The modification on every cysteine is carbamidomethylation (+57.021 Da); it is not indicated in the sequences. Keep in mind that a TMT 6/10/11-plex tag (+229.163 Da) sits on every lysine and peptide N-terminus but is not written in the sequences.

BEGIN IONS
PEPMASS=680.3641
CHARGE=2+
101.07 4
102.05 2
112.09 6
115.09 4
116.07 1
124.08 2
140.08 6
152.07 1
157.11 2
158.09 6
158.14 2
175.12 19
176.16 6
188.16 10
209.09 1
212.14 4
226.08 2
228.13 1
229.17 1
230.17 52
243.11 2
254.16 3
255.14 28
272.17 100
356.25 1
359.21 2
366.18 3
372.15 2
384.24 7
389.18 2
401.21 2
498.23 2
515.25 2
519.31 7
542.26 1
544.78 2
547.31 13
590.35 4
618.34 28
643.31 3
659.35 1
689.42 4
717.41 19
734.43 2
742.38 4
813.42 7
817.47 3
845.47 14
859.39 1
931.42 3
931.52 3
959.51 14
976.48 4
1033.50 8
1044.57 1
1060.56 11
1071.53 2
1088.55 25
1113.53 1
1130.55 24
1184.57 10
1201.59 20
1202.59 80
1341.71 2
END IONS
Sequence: PGYAVQNEPR
Chance of being right: 99%
Other candidates: none in contention
Modified residues: only the fixed ones; Calculated mass: 1358.7146 Da; Explained intensity: 68%; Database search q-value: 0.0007; From protein: Uncharacterized protein (NEMVEDRAFT_v1g224395, A7TA59); Organism: Nematostella vectensis; Measured neutral mass: 1358.714 Da; Order taken from the database: none
Labelled peaks: 101.07 -> imm. Q, 102.05 -> imm. E, 112.09 -> imm. R-NH3, 157.11 -> y1-H2O, 158.09 -> y1-NH3, 175.12 -> y1, 228.13 -> internal-VQ, 230.17 -> tag ion, 243.11 -> internal-QN, 254.16 -> y2-H2O, 255.14 -> y2-NH3, 272.17 -> y2, 356.25 -> a2, 372.15 -> internal-QNE, 384.24 -> b2, 401.21 -> y3, 498.23 -> y4-NH3, 515.25 -> y4, 519.31 -> a3, 547.31 -> b3, 590.35 -> a4, 618.34 -> b4, 643.31 -> y5, 689.42 -> a5, 717.41 -> b5, 742.38 -> y6, 813.42 -> y7, 817.47 -> a6, 845.47 -> b6, 931.52 -> a7, 959.51 -> b7, 976.48 -> y8, 1033.50 -> y9, 1060.56 -> a8, 1071.53 -> b8-NH3, 1088.55 -> b8

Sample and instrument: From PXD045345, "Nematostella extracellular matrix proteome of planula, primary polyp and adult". Source species: Nematostella vectensis. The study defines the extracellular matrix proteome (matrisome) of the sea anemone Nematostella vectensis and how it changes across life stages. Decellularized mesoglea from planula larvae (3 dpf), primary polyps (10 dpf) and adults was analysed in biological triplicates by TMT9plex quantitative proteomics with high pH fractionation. Conditions of this sample: material: decellularized mesoglea (extracellular matrix). Digestion enzyme: trypsin. Measurements were performed with Q Exactive as the instrument.